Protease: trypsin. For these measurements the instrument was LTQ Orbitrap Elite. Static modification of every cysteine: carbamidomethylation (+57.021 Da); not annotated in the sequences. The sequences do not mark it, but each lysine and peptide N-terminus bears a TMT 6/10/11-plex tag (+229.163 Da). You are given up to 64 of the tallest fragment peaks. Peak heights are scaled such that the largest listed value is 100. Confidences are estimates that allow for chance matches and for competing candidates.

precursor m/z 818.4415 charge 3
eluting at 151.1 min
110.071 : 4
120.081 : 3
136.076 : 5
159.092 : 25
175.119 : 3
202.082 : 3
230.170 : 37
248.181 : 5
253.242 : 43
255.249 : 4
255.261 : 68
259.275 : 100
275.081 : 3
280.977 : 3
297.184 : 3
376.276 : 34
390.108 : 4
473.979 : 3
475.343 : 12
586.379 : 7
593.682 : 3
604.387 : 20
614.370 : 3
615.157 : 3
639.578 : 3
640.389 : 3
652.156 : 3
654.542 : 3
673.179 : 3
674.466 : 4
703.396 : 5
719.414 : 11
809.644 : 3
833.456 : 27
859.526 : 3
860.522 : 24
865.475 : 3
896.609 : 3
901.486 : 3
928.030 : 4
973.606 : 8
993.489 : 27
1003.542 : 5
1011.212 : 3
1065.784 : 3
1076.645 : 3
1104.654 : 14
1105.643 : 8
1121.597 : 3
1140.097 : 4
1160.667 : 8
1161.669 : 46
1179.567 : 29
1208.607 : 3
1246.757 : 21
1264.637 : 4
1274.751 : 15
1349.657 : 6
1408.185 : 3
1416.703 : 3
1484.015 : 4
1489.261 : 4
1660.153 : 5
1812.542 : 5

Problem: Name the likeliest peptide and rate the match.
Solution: SKADLMGIWCNDEVK, 0.99

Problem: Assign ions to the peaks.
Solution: 159.092 is imm. W, 230.170 is intact tag, 275.081 is int. CN, 376.276 is y1, 390.108 is int. CND, 475.343 is y2, 586.379 is y3-18, 604.387 is y3, 674.466 is b2, 719.414 is y4, 833.456 is y5, 860.522 is b4, 973.606 is b5, 993.489 is y6, 1104.654 is b6, 1161.669 is b7, 1179.567 is y7, 1246.757 is a8, 1274.751 is b8

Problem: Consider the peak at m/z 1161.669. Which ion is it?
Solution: m/z 1161.669 = b7; the first 7 residues (SKADLMG), charge 1+.

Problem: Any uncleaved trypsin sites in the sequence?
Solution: The count is 1, after K2.